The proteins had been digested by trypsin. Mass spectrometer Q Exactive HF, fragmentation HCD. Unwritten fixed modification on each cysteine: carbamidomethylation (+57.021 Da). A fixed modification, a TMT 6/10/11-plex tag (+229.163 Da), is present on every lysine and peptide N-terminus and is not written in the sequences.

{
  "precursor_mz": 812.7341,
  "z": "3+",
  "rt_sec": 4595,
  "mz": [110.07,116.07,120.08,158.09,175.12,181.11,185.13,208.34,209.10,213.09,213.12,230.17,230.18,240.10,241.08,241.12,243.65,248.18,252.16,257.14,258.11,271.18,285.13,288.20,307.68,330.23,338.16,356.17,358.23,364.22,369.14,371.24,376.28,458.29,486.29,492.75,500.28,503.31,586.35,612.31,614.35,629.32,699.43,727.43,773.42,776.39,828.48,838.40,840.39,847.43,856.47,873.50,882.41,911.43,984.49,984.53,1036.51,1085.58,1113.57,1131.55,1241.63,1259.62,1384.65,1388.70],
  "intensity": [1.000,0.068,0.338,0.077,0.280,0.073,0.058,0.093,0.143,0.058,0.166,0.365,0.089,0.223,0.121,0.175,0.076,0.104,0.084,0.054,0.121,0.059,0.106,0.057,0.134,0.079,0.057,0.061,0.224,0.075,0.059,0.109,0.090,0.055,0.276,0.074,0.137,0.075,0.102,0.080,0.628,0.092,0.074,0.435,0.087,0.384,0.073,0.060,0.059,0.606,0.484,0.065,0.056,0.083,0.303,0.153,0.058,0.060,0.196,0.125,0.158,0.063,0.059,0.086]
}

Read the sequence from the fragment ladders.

A precursor at m/z 812.7341 with charge 3+ means a neutral mass of 2435.180 Da.

y ions read from the C-terminal end; the starting point is water plus a proton (19.018):
y1 175.12: +156.10 = R
y2 288.20: +113.08 = L/I
y ion 840.39: +552.19 = an unresolved gap
y ion 911.43: +71.04 = A
MH+ - last y ion: 1524.76 = an unresolved gap

b ladder as read from the N-terminus, with a proton (1.007) as the base:
b1 358.23: +357.22 = Q with the terminal +229.16
b2 486.29: +128.06 = Q
b3 614.35: +128.06 = Q
b4 727.43: +113.08 = L/I
b5 856.47: +129.04 = E
b6 984.53: +128.06 = Q
b7 1113.57: +129.04 = E
b8 1241.63: +128.06 = Q
b9 1388.70: +147.07 = F

b 1388.70 plus y 911.43 differs from the neutral mass plus two protons by 137.07 = H

Putting the steps together: QQQLEQEQFHA[552.19]LR. This is not a full sequence. L stands for leucine or isoleucine, which have the same mass.

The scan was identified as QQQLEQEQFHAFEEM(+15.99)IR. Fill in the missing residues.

FEEM(+15.99) accounts for the 552.19 gap (calc. 552.189).
Total: 2435.174 Da calculated, 2435.180 Da from the precursor.

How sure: confident, 99%
Peak labels: 110.07 imm. H; 120.08 imm. F; 158.09 y1-NH3; 175.12 y1; 181.11 internal HA-CO; 209.10 internal HA; 230.17 intact tag; 240.10 internal EQ-H2O; 257.14 internal FH-CO; 258.11 internal EQ; 271.18 y2-NH3; 285.13 internal FH; 288.20 y2; 330.23 a1; 338.16 y5-H2O(2+); 356.17 internal FHA; 358.23 b1; 371.24 y3-CH4SO; 458.29 a2; 486.29 b2; 500.28 y4-CH4SO; 586.35 a3; 614.35 b3; 629.32 y5-CH4SO; 699.43 a4; 727.43 b4; 776.39 y6-CH4SO; 828.48 a5; 840.39 y6; 847.43 y7-CH4SO; 856.47 b5; 911.43 y7; 984.49 y8-CH4SO; 984.53 b6; 1085.58 a7; 1113.57 b7; 1131.55 y9-CH4SO; 1241.63 b8; 1259.62 y10-CH4SO; 1388.70 b9